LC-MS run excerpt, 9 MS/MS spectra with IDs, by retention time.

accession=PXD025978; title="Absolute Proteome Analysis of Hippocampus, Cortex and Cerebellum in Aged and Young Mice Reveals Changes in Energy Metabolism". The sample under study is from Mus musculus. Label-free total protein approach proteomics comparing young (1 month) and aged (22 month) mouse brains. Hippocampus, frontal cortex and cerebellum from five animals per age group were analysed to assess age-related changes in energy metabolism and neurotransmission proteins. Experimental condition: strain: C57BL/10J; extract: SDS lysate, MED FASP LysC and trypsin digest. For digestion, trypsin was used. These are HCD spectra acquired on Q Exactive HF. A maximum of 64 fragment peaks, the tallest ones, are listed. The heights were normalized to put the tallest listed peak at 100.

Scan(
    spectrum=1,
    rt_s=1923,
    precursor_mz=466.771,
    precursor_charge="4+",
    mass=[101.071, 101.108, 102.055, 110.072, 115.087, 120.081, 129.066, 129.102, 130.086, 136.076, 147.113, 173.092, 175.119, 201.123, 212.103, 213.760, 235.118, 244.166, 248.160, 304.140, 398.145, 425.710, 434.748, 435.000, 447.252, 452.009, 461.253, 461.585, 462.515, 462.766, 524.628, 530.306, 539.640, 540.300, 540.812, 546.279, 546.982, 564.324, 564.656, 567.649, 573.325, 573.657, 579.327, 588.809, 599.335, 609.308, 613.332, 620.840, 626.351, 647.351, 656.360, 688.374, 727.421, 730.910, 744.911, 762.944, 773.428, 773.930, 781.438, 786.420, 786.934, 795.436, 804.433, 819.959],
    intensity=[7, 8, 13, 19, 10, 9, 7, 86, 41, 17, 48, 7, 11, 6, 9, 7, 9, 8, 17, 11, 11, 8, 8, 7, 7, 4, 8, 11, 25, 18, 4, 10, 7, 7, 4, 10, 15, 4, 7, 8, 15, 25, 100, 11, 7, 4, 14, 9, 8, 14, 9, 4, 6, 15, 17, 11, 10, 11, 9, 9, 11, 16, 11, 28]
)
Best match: KPNATRPVTPPRGMITK
Certainty: fairly high, 90%
Fragment ions: 101.11 = a1 | 129.10 = y1-H2O | 130.09 = y1-NH3 | 147.11 = y1 | 248.16 = y2 | 434.75 = y16^4+ | 435.00 = y16^4+ isotope | 462.52 = prec-NH3^4+ | 462.77 = prec-NH3^4+ isotope | 539.64 = b15^3+ | 573.33 = b16^3+ | 573.66 = b16^3+ isotope | 579.33 = y16^3+ | 656.36 = internal PRGMIT | 727.42 = y13^2+ | 762.94 = y14^2+ | 819.96 = y15^2+

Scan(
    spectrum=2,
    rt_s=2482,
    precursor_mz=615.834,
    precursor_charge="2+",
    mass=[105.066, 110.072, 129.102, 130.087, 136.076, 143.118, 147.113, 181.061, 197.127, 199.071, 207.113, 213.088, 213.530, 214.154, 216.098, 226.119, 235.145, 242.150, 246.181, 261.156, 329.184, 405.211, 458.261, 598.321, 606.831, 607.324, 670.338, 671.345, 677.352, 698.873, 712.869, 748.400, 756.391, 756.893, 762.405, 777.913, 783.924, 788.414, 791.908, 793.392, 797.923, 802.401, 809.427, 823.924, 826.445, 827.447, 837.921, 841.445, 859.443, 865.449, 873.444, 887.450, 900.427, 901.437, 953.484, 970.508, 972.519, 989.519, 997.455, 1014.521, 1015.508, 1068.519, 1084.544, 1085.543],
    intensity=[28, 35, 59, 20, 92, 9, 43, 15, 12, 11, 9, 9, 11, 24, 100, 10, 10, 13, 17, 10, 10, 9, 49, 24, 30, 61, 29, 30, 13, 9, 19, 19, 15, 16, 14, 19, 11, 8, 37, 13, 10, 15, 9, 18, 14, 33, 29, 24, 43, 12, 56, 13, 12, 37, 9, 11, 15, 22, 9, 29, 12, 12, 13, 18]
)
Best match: QIWRIEGSNK
Certainty: fairly high, 90%
Fragment ions: 129.10 = y1-H2O | 130.09 = y1-NH3 | 147.11 = y1 | 214.15 = a2 | 242.15 = b2 | 261.16 = y2 | 405.21 = y4 | 606.83 = prec-H2O^2+ | 607.32 = prec-NH3^2+ | 809.43 = b6-NH3 | 826.45 = b6 | 953.48 = b8-NH3 | 970.51 = b8 | 989.52 = y8 | 1084.54 = b9
Likely interfering peptide: SQITEPDPDVK/2 at m/z 614.81, with 216.10 = b2 | 246.18 = y2 | 329.18 = b3 | 458.26 = y4 | 670.34 = y6 | 900.43 = y8

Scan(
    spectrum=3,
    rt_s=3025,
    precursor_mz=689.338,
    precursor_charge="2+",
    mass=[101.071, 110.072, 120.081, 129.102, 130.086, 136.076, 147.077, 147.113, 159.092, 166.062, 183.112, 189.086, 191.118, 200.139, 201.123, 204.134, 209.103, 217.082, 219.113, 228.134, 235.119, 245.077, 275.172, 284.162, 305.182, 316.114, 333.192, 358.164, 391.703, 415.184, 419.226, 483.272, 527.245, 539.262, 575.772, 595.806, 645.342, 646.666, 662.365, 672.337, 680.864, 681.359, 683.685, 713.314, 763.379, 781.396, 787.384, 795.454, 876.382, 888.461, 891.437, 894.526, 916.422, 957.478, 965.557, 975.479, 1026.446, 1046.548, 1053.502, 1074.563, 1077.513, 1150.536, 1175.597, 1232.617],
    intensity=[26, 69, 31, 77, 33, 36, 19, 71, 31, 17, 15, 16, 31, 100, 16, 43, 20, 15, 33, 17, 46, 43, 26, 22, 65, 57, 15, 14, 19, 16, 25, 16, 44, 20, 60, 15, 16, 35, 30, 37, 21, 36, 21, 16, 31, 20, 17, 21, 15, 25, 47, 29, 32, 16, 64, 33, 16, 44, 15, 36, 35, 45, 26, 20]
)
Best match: NIPHEAFMYQK
Certainty: high, 99%
Fragment ions: 101.07 = imm(Q) | 110.07 = imm(H) | 120.08 = imm(F) | 129.10 = y1-H2O | 130.09 = y1-NH3 | 136.08 = imm(Y) | 147.11 = y1 | 200.14 = a2 | 228.13 = b2 | 275.17 = y2 | 527.25 = y8^2+ | 575.77 = y9^2+ | 787.38 = y6 | 916.42 = y7 | 1150.54 = y9

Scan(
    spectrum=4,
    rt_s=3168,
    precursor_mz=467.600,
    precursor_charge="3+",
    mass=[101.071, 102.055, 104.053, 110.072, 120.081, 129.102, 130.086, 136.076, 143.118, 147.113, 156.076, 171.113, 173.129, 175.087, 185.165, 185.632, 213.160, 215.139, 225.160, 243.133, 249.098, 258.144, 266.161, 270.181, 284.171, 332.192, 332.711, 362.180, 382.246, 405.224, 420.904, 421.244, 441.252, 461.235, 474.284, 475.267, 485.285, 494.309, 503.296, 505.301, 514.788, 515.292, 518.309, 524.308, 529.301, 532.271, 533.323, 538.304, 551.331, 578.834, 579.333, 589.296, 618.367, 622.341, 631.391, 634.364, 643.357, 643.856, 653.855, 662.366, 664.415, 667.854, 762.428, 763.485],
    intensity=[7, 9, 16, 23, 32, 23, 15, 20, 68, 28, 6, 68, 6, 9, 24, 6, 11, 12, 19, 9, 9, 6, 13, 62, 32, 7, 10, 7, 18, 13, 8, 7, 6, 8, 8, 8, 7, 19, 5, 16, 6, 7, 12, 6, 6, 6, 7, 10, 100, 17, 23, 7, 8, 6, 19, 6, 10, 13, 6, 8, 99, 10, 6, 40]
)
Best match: QHLLFMSQIRK
Certainty: fairly high, 90%
Fragment ions: 101.07 = a1 | 104.05 = imm(M) | 110.07 = imm(H) | 120.08 = imm(F) | 129.10 = y1-H2O | 130.09 = y1-NH3 | 147.11 = y1 | 249.10 = b2-NH3 | 362.18 = b3-NH3 | 474.28 = b4-H2O | 475.27 = b4-NH3 | 622.34 = b5-NH3 | 631.39 = y5 | 762.43 = y6

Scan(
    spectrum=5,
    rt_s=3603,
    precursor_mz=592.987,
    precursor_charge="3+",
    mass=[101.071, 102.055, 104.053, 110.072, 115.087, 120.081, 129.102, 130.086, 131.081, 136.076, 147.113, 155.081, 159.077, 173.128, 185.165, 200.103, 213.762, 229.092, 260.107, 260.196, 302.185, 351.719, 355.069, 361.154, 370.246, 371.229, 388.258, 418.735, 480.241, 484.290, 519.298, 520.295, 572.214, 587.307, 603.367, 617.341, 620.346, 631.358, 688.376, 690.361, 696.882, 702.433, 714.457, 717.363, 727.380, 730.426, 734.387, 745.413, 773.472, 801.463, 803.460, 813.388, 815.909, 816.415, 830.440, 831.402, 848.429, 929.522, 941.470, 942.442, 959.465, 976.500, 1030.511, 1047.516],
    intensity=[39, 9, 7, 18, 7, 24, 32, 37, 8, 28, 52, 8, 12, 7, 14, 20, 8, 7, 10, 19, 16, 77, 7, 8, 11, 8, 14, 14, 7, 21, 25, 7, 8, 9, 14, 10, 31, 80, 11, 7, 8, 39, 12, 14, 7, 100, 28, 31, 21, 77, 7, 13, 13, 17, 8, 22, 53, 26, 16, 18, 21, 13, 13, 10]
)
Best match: LVRDFVAQNNTMQIK
Certainty: high, 99%
Fragment ions: 101.07 = imm(Q) | 104.05 = imm(M) | 120.08 = imm(F) | 129.10 = y1-H2O | 130.09 = y1-NH3 | 147.11 = y1 | 185.17 = a2 | 200.10 = internal AQ | 229.09 = internal NN | 260.11 = internal MQ | 260.20 = y2 | 361.15 = internal TMQ | 370.25 = y3-H2O | 371.23 = y3-NH3 | 388.26 = y3 | 480.24 = y8-NH3^2+ | 484.29 = b4 | 519.30 = y4 | 587.31 = prec-NH3^3+ | 620.35 = y5 | 631.36 = b5 | 702.43 = a6 | 717.36 = y6-NH3 | 730.43 = b6 | 734.39 = y6 | 773.47 = a7 | 801.46 = b7 | 831.40 = y7-NH3 | 848.43 = y7 | 929.52 = b8 | 959.47 = y8-NH3 | 976.50 = y8 | 1030.51 = y9-NH3 | 1047.52 = y9

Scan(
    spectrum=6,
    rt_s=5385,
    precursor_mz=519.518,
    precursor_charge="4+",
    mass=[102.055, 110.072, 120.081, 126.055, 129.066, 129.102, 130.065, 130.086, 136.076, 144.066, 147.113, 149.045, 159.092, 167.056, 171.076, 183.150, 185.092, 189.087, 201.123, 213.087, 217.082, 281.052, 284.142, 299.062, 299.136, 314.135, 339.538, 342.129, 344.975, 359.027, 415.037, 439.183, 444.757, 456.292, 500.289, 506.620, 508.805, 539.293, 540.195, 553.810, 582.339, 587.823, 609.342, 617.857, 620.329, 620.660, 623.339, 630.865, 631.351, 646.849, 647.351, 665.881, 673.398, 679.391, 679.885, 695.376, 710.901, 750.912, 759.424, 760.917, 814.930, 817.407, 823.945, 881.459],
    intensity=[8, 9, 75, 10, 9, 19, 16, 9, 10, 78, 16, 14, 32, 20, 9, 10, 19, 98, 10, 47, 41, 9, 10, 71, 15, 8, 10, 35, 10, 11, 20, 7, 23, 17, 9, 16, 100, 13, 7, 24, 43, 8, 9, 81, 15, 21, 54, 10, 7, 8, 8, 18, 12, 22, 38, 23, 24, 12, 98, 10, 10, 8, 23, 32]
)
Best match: DTPDEPWAFPAREFLRK
Certainty: high, 99%
Fragment ions: 102.06 = imm(E) | 120.08 = imm(F) | 129.10 = y1-H2O | 130.09 = y1-NH3 | 147.11 = y1 | 159.09 = imm(W) | 185.09 = internal PD-CO | 189.09 = a2 | 213.09 = internal PD | 217.08 = b2 | 284.14 = internal PW | 314.14 = b3 | 339.54 = y8^3+ | 342.13 = internal PDE | 439.18 = internal PDEP | 500.29 = y8-NH3^2+ | 506.62 = y12^3+ | 508.81 = y8^2+ | 540.20 = b5-H2O | 582.34 = y9^2+ | 609.34 = y10-NH3^2+ | 617.86 = y10^2+ | 620.33 = y15^3+ | 620.66 = y15^3+ isotope | 710.90 = y11^2+ | 750.91 = y12-NH3^2+ | 759.42 = y12^2+ | 823.95 = y13^2+ | 881.46 = y14^2+

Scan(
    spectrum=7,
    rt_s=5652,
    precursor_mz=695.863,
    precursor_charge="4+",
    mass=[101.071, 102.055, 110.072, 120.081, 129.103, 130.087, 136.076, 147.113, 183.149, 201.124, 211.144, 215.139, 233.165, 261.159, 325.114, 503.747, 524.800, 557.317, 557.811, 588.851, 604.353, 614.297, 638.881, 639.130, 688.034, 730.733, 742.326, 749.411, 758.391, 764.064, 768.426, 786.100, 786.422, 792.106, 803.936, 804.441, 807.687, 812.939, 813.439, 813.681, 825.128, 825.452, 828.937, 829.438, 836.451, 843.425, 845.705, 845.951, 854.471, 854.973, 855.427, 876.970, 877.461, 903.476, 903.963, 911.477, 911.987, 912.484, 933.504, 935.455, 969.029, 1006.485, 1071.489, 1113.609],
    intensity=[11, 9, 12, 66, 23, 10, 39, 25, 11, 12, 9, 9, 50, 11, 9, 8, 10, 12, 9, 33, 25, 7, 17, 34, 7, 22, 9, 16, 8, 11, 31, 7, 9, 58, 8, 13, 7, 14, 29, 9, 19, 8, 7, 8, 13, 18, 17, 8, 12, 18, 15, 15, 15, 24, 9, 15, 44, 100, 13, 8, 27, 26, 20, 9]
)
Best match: EGSSLQNQALQTLQERLHEADATLK
Certainty: fairly high, 90%
Fragment ions: 101.07 = imm(Q) | 102.06 = a1 | 110.07 = imm(H) | 129.10 = y1-H2O | 130.09 = y1-NH3 | 147.11 = y1 | 803.94 = y14-H2O^2+ | 804.44 = y14-H2O^2+ isotope | 812.94 = y14^2+ | 836.45 = y22^3+ | 876.97 = y15^2+ | 933.50 = y16^2+ | 969.03 = y17^2+

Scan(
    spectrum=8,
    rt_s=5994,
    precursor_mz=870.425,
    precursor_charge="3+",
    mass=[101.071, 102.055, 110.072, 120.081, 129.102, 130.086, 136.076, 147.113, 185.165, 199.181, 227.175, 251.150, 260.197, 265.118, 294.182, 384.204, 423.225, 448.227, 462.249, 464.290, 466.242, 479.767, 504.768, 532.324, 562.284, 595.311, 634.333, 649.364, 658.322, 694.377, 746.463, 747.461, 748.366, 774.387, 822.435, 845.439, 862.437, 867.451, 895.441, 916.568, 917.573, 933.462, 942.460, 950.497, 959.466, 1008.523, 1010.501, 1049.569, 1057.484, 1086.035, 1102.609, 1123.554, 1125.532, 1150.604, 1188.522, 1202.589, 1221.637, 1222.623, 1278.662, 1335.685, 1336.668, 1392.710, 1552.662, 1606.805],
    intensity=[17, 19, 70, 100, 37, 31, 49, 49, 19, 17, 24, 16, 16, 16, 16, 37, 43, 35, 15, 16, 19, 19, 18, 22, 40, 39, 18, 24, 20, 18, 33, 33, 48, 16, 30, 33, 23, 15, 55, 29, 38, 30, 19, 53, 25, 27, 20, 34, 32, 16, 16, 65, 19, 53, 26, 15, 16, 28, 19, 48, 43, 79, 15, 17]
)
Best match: VFHPNIHIVSNYMDFSEDGFLK
Certainty: fairly high, 90%
Fragment ions: 102.06 = imm(E) | 110.07 = imm(H) | 120.08 = imm(F) | 129.10 = y1-H2O | 130.09 = y1-NH3 | 136.08 = imm(Y) | 147.11 = y1 | 260.20 = y2 | 384.20 = b3 | 423.23 = b7^2+ | 462.25 = internal HPNI | 464.29 = y4 | 479.77 = b8^2+ | 562.28 = y5-NH3 | 845.44 = b7 | 942.46 = y8 | 1057.48 = y9 | 1188.52 = y10 | 1552.66 = y13

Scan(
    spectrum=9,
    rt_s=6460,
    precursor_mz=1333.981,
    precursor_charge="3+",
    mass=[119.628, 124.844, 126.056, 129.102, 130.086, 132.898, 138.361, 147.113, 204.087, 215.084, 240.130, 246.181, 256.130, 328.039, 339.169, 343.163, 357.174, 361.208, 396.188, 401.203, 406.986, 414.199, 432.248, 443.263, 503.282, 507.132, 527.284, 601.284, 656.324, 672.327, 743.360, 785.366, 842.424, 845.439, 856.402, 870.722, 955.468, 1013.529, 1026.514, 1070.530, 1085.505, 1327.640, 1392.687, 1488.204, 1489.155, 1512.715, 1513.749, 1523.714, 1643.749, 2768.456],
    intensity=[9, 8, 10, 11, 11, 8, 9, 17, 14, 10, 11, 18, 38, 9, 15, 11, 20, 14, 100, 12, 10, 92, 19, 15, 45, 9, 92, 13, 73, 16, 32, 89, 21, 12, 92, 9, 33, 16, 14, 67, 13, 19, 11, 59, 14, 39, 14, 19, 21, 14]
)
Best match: [Acetyl]-AAATGLEEAVAPMGALCGLVQDFVMGQQEGPADQVAADVK
Certainty: high, 99%
Fragment ions: 129.10 = y1-H2O | 130.09 = y1-NH3 | 147.11 = y1 | 246.18 = y2 | 256.13 = b3 | 339.17 = b4-H2O | 343.16 = internal VQD | 357.17 = b4 | 361.21 = y3 | 396.19 = b5-H2O | 401.20 = internal TGLE | 414.20 = b5 | 432.25 = y4 | 503.28 = y5 | 527.28 = b6 | 656.32 = b7 | 785.37 = b8 | 845.44 = y8 | 856.40 = b9 | 955.47 = b10 | 1013.53 = y10 | 1026.51 = b11 | 1070.53 = y11 | 1327.64 = y13 | 1512.72 = y15 | 1643.75 = y16